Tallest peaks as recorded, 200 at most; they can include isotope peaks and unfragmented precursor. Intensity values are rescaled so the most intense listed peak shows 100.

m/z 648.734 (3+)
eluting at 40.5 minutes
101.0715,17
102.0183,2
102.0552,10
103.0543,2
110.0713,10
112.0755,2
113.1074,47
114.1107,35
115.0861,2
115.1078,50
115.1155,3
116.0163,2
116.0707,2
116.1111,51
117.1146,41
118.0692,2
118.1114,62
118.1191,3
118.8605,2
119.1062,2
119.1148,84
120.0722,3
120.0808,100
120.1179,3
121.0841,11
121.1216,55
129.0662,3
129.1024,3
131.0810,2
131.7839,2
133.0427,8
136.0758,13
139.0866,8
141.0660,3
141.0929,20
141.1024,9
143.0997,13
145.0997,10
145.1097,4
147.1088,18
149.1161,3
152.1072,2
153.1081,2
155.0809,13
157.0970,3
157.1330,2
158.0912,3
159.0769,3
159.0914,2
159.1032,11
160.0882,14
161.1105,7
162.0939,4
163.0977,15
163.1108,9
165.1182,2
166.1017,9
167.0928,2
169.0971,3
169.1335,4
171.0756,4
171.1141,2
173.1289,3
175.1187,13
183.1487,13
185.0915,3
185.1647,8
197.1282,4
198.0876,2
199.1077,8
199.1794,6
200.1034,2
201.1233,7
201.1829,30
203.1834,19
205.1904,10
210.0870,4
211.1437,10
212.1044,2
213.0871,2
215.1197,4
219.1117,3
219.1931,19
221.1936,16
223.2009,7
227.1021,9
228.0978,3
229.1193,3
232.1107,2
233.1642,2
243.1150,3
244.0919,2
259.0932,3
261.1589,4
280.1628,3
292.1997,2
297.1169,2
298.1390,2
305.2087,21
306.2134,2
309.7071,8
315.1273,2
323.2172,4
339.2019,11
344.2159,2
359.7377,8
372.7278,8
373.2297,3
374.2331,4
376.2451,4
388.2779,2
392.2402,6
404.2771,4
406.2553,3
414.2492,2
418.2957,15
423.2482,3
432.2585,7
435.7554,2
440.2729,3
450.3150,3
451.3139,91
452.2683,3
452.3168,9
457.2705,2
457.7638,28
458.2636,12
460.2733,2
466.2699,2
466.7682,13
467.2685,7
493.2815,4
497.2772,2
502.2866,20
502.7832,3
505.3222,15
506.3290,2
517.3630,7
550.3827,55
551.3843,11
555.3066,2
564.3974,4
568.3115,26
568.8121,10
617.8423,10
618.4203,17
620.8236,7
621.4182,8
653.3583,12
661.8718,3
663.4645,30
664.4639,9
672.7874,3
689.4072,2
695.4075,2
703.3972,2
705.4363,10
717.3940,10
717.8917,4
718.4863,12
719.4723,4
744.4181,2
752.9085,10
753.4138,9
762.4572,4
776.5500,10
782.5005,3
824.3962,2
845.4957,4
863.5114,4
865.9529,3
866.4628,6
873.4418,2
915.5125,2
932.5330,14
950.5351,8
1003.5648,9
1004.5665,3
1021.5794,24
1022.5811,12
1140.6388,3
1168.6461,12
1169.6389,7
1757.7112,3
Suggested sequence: (itraq8)-SLLSGTSAFLLVK(itraq8) (prob. 99%)
Modifications: an iTRAQ 8-plex tag on the N-terminus and an iTRAQ 8-plex tag on K13; Formula: C76[13C]14H154N20[15N]2O24; Share of listed intensity explained: 44%; Bond coverage: 11 of 12; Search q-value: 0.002; Protein match: Large ribosomal subunit protein uL10 (rplJ, B0JTA6); Protein positions: 75-87; Species: Microcystis aeruginosa; Residues whose order the peaks leave open: L3-S4
Ions assigned:
451.31: y1+
119.11: reporter
118.11: reporter
121.12: reporter
550.38: y2+
116.11: reporter
115.11: reporter
113.11: reporter
117.11: reporter
114.11: reporter
663.46: y3+
1021.58: b8+
305.21: intact tag
505.32: b2+
932.53: b7-H2O+
1022.58: b8+ iso1
1168.65: b9+
551.38: y2+ iso1
776.55: y4+
705.44: b4+
664.46: y3+ iso1
1003.56: b8-H2O+
452.32: y1+ iso1
950.54: b7+
392.24: b1+
762.46: b5+
845.50: b6-H2O+
863.51: b6+
118.12: reporter
120.12: reporter
1004.57: b8-H2O+ iso1
1140.64: a9+
115.12: reporter
306.21: intact tag iso1
506.33: b2+ iso1
119.11: reporter

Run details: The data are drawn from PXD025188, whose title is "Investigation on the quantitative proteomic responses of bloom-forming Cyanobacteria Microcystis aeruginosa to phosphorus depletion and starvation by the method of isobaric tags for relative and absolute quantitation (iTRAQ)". The material is from Microcystis aeruginosa. Experimental condition: strain: FACHB-905; material: cells; medium: BG-11 with varied phosphorus; time: 7 days; mixed conditions: phosphorus 5.4 mg/L (2 replicates), 0.054 mg/L (3 replicates), 0 mg/L (3 replicates); fraction: SCX fraction 9. Peptides were generated by digestion with trypsin. Mass spectrometer Q Exactive HF, fragmentation HCD.